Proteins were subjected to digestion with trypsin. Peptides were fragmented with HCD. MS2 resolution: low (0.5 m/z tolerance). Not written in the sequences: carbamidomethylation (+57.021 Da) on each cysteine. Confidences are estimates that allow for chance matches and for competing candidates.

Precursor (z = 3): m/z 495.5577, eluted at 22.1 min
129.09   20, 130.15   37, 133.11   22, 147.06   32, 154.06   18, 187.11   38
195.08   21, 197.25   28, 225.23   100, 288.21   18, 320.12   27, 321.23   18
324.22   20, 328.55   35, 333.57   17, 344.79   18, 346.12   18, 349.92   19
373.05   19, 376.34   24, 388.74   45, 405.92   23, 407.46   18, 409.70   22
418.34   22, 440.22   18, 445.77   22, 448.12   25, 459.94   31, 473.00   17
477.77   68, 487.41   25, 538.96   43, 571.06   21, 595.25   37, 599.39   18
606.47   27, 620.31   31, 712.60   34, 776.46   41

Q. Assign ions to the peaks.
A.
ion	m/z
y1-H2O+	129.09
y1+	147.06
a2+	197.25
b2+	225.23
b3+	324.22
y9+++	349.92
b8++	445.77
b10++	538.96
y5+	595.25
b5+	599.39
b11++	620.31

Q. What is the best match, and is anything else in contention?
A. SHVDCPGHADYVK (confidence 99%)

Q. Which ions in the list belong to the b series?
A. b2, b3, b5, b8, b10 and b11.

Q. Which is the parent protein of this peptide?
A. Elongation factor Tu (tufA, Q9R342), residues 79 to 91.

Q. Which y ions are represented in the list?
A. y1, y5 and y9.